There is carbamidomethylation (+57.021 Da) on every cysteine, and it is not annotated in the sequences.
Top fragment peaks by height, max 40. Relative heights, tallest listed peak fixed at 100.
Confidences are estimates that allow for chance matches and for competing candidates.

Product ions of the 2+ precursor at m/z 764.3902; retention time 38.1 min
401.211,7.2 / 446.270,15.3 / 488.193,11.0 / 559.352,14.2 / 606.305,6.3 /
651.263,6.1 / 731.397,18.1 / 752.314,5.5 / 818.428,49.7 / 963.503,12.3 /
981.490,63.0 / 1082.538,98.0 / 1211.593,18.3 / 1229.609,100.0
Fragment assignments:
y5 559.352
y11-H2O++ 606.305
y7 731.397
y8 818.428
y9 981.490
y10 1082.538
y11-H2O 1211.593
y11 1229.609
Match: ANIFTYSGDLDLAK (90%)
Modifications: none
Elemental formula: C69H106N16O23
Mass error: +2.7 ppm
Intensity explained: 86%
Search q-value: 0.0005
Stretches of unproven order: A1-I3, G8-D9, L10-K14

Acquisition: Derived from Arabidopsis thaliana. Sample conditions: strain: Col-0; time: 2.5 weeks growth; medium: soil, 16 hour photoperiod. Protein digestion was performed with trypsin. Instrument | Q Exactive.